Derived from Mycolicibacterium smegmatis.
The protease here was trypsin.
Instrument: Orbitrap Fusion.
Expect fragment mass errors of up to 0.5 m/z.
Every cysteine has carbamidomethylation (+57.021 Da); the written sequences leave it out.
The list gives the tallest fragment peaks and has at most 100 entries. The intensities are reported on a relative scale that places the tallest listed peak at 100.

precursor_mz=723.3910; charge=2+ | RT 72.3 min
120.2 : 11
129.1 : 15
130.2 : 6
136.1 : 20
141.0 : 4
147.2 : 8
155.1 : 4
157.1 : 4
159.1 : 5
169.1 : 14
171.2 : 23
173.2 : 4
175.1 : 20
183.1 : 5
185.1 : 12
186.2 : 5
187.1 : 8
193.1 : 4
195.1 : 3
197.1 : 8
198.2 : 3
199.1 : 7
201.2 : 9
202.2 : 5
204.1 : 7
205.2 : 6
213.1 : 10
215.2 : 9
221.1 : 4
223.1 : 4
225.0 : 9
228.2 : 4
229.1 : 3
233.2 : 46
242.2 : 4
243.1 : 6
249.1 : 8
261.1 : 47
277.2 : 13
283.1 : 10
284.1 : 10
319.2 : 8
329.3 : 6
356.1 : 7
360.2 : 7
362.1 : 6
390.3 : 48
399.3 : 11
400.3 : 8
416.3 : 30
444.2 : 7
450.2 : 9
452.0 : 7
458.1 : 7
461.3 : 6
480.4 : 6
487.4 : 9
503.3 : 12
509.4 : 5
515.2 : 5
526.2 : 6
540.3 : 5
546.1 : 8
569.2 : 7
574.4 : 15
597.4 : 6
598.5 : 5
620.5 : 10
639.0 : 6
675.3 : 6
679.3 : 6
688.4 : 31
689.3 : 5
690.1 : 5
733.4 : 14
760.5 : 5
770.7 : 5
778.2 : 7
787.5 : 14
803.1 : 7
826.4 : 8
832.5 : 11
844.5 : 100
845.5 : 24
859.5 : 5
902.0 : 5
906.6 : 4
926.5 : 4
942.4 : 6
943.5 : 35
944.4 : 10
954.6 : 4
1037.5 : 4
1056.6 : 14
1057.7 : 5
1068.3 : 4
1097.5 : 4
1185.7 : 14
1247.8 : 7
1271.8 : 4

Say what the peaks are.
  844.5 y9
  390.3 b3
  261.1 b2
  233.2 a2
  943.5 y10
  688.4 y7
  416.3 y4
  845.5 y9 iso1
  175.1 y1
  574.4 y6
  787.5 y8
  1056.6 y11
  1185.7 y12
  503.3 b4
  399.3 y4-NH3
  120.2 Imm-F
  944.4 y10 iso1
  487.4 y5
  826.4 y9-H2O
  319.2 y3
  689.3 y7 iso1
  1057.7 y11 iso1
  926.5 y10-NH3
  1271.8 b13

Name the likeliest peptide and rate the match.
LFELVGVNSAPGSR
ID confidence: almost certain

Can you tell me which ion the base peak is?
The ion at m/z 844.5 is y9, corresponding to the last 9 residues (GVNSAPGSR), charge 1+.